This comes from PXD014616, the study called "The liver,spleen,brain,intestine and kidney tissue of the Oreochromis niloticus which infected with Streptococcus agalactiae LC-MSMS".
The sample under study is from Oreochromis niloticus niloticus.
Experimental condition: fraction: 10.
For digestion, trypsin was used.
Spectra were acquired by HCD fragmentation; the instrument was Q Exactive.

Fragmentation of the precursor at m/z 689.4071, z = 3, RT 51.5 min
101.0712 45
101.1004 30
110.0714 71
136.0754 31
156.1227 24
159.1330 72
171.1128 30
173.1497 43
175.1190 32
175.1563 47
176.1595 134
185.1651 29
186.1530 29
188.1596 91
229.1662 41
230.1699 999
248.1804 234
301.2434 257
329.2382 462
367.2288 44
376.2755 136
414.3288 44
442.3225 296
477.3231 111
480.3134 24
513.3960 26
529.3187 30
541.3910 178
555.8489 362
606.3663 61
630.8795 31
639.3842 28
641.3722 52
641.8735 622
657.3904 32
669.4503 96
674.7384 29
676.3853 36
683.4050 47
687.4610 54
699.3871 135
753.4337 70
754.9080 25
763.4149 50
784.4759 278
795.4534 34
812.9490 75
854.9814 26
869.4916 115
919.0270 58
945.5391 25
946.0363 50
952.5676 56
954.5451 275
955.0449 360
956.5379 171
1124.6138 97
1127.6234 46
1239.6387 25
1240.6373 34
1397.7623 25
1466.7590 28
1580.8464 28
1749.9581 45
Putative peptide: [+229.1629]-VIVQN[+0.9840]GDK[+229.1629]FETK[+229.1629]
Probability: 99%
Elemental formula: C85[13C]12H159N18[15N]3O27
Share of listed intensity explained: 64%
Cleavages seen: 10 of 11
Protein match: Cellular retinoic acid-binding protein 1 (RBP2, I3KB88)
Order not fixed by the main ion series: G6-D7
Identified fragments:
101.0712: Imm-Q
230.1699: whole tag
301.2434: a1
329.2382: b1
376.2755: y1
414.3288: a2
442.3225: b2
477.3231: y2
513.3960: a3
541.3910: b3
555.8489: y5++
606.3663: y3
641.8735: y7++
657.3904: b8++
669.4503: b4
683.4050: prec-H2O+++
699.3871: y8++
753.4337: y4
754.9080: y9-NH3++
763.4149: y9++
784.4759: b5
795.4534: b10++
812.9490: y10++
869.4916: y11++
1397.7623: y8